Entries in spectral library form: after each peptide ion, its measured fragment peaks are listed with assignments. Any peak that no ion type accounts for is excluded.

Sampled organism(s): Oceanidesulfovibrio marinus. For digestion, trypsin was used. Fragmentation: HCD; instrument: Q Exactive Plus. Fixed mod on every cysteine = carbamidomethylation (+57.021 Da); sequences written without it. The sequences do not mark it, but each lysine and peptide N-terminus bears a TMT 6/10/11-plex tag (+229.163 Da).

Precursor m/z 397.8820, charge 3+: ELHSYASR
| 110.0714 | 90 | [imm H]
| 112.0870 | 16 | [imm R-NH3]
| 136.0753 | 22 | [imm Y]
| 158.0920 | 34 | [y1-NH3]
| 175.1187 | 100 | [y1]
| 230.1700 | 28 | [intact tag]
| 305.1804 | 14 | [b3 2+]
| 333.1871 | 18 | [y3]
| 359.2117 | 36 | [b1]
| 391.8777 | 35 | [precursor-H2O 3+]
| 444.3004 | 11 | [a2]
| 472.2958 | 54 | [b2]
| 496.2493 | 20 | [y4]
| 583.2823 | 41 | [y5]
Match probability: 99%

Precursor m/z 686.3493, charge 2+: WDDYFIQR
| 101.0713 | 13 | [imm Q]
| 120.0810 | 33 | [imm F]
| 136.0756 | 25 | [imm Y]
| 158.0924 | 8 | [y1-NH3]
| 159.0913 | 9 | [imm W]
| 175.1188 | 84 | [y1]
| 230.1700 | 100 | [intact tag]
| 286.1500 | 14 | [y2-NH3]
| 416.2504 | 9 | [b1]
| 531.2759 | 23 | [b2]
| 646.3026 | 58 | [b3]
| 726.3928 | 61 | [y5]
| 809.3651 | 23 | [b4]
| 841.4175 | 18 | [y6]
| 956.4369 | 44 | [b5]
| 1069.5176 | 16 | [b6]
| 1197.5731 | 9 | [b7]
Match probability: 99%

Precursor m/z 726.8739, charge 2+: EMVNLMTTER
| 104.0532 | 10 | [imm M]
| 158.0922 | 8 | [y1-NH3]
| 175.1188 | 84 | [y1]
| 230.1699 | 100 | [intact tag]
| 287.1348 | 8 | [y2-NH3]
| 331.2166 | 14 | [a1]
| 359.2119 | 35 | [b1]
| 388.1834 | 8 | [y3-NH3]
| 490.2536 | 18 | [b2]
| 589.3214 | 11 | [b3]
| 703.3646 | 27 | [b4]
| 717.8628 | 18 | [precursor-H2O 2+]
| 750.3868 | 7 | [y6]
| 816.4485 | 24 | [b5]
| 864.4239 | 11 | [y7]
| 947.4880 | 11 | [b6]
| 963.4894 | 8 | [y8]
| 1048.5380 | 7 | [b7]
| 1094.5317 | 17 | [y9]
Match probability: 99%

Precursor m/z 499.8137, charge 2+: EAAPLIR
| 112.0871 | 5 | [imm R-NH3]
| 158.0923 | 13 | [y1-NH3]
| 175.1188 | 100 | [y1]
| 183.1487 | 2 | [internal PL-CO]
| 211.1429 | 2 | [internal PL]
| 230.1700 | 39 | [intact tag]
| 271.1761 | 18 | [y2-NH3]
| 288.2025 | 3 | [y2]
| 331.2185 | 8 | [a1]
| 359.2121 | 17 | [b1]
| 402.2556 | 3 | [a2]
| 430.2494 | 11 | [b2]
| 473.2914 | 4 | [a3]
| 481.3124 | 7 | [y4-NH3]
| 490.8083 | 7 | [precursor-H2O 2+]
| 569.3762 | 6 | [y5]
| 598.3390 | 8 | [b4]
| 640.4139 | 17 | [y6]
| 683.4283 | 10 | [a5]
| 711.4233 | 57 | [b5]
| 796.5112 | 6 | [a6]
| 824.5113 | 13 | [b6]
Match probability: 95%

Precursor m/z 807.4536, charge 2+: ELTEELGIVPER
| 112.0873 | 6 | [imm R-NH3]
| 157.1086 | 5 | [y1-H2O]
| 158.0922 | 4 | [y1-NH3]
| 175.1187 | 100 | [y1]
| 199.1075 | 6 | [internal PE-CO]
| 227.1022 | 11 | [internal PE]
| 230.1700 | 54 | [intact tag]
| 331.2169 | 21 | [a1]
| 359.2120 | 71 | [b1]
| 384.1869 | 59 | [y3-NH3]
| 401.2136 | 50 | [y3]
| 444.3028 | 7 | [a2]
| 472.2963 | 34 | [b2]
| 483.2551 | 5 | [y4-NH3]
| 500.2819 | 17 | [y4]
| 573.3432 | 12 | [b3]
| 670.3888 | 16 | [y6]
| 702.3845 | 24 | [b4]
| 783.4723 | 27 | [y7]
| 798.4453 | 25 | [precursor-H2O 2+]
| 803.4316 | 5 | [a5]
| 831.4282 | 34 | [b5]
| 912.5125 | 14 | [y8]
| 944.5156 | 17 | [b6]
| 1001.5356 | 36 | [b7]
| 1041.5590 | 8 | [y9]
| 1086.6221 | 6 | [a8]
| 1114.6196 | 30 | [b8]
| 1142.6077 | 24 | [y10]
| 1213.6871 | 34 | [b9]
| 1255.6967 | 24 | [y11]
| 1439.7739 | 9 | [b11]
Match probability: 99%